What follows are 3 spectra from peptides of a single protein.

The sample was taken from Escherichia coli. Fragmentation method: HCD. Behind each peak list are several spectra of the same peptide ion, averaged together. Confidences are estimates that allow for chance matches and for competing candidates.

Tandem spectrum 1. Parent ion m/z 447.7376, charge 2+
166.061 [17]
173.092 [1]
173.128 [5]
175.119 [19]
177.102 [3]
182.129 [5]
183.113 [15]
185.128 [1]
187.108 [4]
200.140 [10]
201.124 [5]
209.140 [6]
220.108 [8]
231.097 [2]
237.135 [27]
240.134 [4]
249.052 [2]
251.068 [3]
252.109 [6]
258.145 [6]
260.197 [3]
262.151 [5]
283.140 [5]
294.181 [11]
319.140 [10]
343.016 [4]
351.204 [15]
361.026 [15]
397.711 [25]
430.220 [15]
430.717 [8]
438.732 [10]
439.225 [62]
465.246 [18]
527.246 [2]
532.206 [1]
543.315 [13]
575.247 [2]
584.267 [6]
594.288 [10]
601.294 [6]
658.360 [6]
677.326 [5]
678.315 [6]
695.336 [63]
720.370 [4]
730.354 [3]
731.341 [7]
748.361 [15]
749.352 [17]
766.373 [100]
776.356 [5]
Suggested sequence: KATENGFK - 99%
Fragment annotation:
166.061 [17] = none
173.092 [1] = internal-AT
173.128 [5] = none
175.119 [19] = none
177.102 [3] = none
182.129 [5] = b2-H2O
183.113 [15] = b2-NH3
185.128 [1] = none
187.108 [4] = none
200.140 [10] = b2
201.124 [5] = none
209.140 [6] = none
220.108 [8] = none
231.097 [2] = internal-TE
237.135 [27] = none
240.134 [4] = none
249.052 [2] = none
251.068 [3] = none
252.109 [6] = none
258.145 [6] = none
260.197 [3] = none
262.151 [5] = none
283.140 [5] = none
294.181 [11] = y2
319.140 [10] = internal-NGF
343.016 [4] = none
351.204 [15] = y3
361.026 [15] = none
397.711 [25] = none
430.220 [15] = none
430.717 [8] = none
438.732 [10] = prec-H2O++
439.225 [62] = prec-NH3++
465.246 [18] = y4
527.246 [2] = b5-NH3
532.206 [1] = none
543.315 [13] = none
575.247 [2] = none
584.267 [6] = b6-NH3
594.288 [10] = y5
601.294 [6] = b6
658.360 [6] = none
677.326 [5] = y6-H2O
678.315 [6] = y6-NH3
695.336 [63] = y6
720.370 [4] = a7
730.354 [3] = b7-H2O
731.341 [7] = b7-NH3
748.361 [15] = b7
749.352 [17] = y7-NH3
766.373 [100] = y7
776.356 [5] = none

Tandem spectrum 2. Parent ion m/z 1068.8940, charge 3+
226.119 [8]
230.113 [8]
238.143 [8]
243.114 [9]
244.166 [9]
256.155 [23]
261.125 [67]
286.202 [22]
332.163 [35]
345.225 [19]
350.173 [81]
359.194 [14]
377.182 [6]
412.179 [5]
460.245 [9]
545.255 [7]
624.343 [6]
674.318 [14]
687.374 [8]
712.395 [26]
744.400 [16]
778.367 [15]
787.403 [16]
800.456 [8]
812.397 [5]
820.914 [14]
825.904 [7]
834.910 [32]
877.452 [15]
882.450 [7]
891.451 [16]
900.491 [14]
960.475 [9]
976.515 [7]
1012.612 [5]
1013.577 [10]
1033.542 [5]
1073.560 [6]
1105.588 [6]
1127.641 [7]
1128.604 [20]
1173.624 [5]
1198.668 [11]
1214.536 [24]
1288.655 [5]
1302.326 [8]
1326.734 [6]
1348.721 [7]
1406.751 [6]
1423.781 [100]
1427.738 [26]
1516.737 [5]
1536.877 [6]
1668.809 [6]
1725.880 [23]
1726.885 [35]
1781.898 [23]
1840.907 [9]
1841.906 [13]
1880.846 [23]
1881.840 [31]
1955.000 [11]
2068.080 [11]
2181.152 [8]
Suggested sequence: KATEN(deam)GFKVGTYEELIPQADLVINLTPDK - 99%
Fragment annotation:
226.119 [8] = none
230.113 [8] = none
238.143 [8] = none
243.114 [9] = none
244.166 [9] = none
256.155 [23] = none
261.125 [67] = none
286.202 [22] = none
332.163 [35] = none
345.225 [19] = none
350.173 [81] = none
359.194 [14] = y3
377.182 [6] = none
412.179 [5] = internal-PQAD
460.245 [9] = y4
545.255 [7] = b5
624.343 [6] = internal-PQADLV
674.318 [14] = none
687.374 [8] = y6
712.395 [26] = y13++
744.400 [16] = none
778.367 [15] = b14++
787.403 [16] = none
800.456 [8] = y7
812.397 [5] = none
820.914 [14] = none
825.904 [7] = b15-H2O++
834.910 [32] = b15++
877.452 [15] = b8
882.450 [7] = b16-H2O++
891.451 [16] = b16++
900.491 [14] = none
960.475 [9] = none
976.515 [7] = b9
1012.612 [5] = y9
1013.577 [10] = none
1033.542 [5] = b10
1073.560 [6] = none
1105.588 [6] = none
1127.641 [7] = y10
1128.604 [20] = none
1173.624 [5] = none
1198.668 [11] = y11
1214.536 [24] = none
1288.655 [5] = none
1302.326 [8] = none
1326.734 [6] = y12
1348.721 [7] = none
1406.751 [6] = y13-NH3
1423.781 [100] = y13
1427.738 [26] = none
1516.737 [5] = none
1536.877 [6] = y14
1668.809 [6] = b15
1725.880 [23] = none
1726.885 [35] = none
1781.898 [23] = b16
1840.907 [9] = none
1841.906 [13] = none
1880.846 [23] = none
1881.840 [31] = none
1955.000 [11] = none
2068.080 [11] = none
2181.152 [8] = none

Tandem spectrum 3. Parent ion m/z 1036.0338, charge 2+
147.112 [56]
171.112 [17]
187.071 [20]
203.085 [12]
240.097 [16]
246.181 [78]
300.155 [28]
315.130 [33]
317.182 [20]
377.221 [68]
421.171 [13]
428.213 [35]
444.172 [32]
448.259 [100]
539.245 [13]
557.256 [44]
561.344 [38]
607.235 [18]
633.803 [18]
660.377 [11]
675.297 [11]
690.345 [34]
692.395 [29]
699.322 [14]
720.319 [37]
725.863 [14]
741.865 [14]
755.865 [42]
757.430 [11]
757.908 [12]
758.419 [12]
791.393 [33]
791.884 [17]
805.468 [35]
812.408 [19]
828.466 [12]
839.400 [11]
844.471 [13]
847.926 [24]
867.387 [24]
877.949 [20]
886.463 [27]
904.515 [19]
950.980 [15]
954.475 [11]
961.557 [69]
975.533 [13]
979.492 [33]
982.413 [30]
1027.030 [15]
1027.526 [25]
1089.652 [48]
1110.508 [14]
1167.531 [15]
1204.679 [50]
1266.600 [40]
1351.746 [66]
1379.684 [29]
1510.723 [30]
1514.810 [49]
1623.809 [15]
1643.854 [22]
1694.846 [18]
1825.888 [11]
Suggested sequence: IGEQEYFDKGVLMIAMVK - 99%
Fragment annotation:
147.112 [56] = y1
171.112 [17] = b2
187.071 [20] = internal-GE
203.085 [12] = internal-AM
240.097 [16] = none
246.181 [78] = y2
300.155 [28] = b3
315.130 [33] = internal-GEQ
317.182 [20] = none
377.221 [68] = y3
421.171 [13] = internal-QEY
428.213 [35] = b4
444.172 [32] = internal-GEQE
448.259 [100] = y4
539.245 [13] = b5-H2O
557.256 [44] = b5
561.344 [38] = y5
607.235 [18] = none
633.803 [18] = b11++
660.377 [11] = none
675.297 [11] = none
690.345 [34] = b12++
692.395 [29] = none
699.322 [14] = none
720.319 [37] = b6
725.863 [14] = none
741.865 [14] = none
755.865 [42] = b13++
757.430 [11] = none
757.908 [12] = y13++
758.419 [12] = y13++ isotope
791.393 [33] = none
791.884 [17] = none
805.468 [35] = y7
812.408 [19] = b14++
828.466 [12] = none
839.400 [11] = a7
844.471 [13] = none
847.926 [24] = b15++
867.387 [24] = b7
877.949 [20] = y15-NH3++
886.463 [27] = y15++
904.515 [19] = none
950.980 [15] = y16++
954.475 [11] = b17-NH3++
961.557 [69] = y9
975.533 [13] = none
979.492 [33] = y17++
982.413 [30] = b8
1027.030 [15] = prec-H2O++
1027.526 [25] = prec-NH3++
1089.652 [48] = y10
1110.508 [14] = b9
1167.531 [15] = b10
1204.679 [50] = y11
1266.600 [40] = b11
1351.746 [66] = y12
1379.684 [29] = b12
1510.723 [30] = b13
1514.810 [49] = y13
1623.809 [15] = b14
1643.854 [22] = y14
1694.846 [18] = b15
1825.888 [11] = b16

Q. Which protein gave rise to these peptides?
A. Ketol-acid reductoisomerase (NADP(+)) (ilvC, P05793).

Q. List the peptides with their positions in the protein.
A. KATENGFK (81-88), KATENGFKVGTYEELIPQADLVINLTPDK (81-109), IGEQEYFDKGVLMIAMVK (349-366).

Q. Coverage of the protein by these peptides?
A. The protein has 491 residues and they cover 47 of them (10%).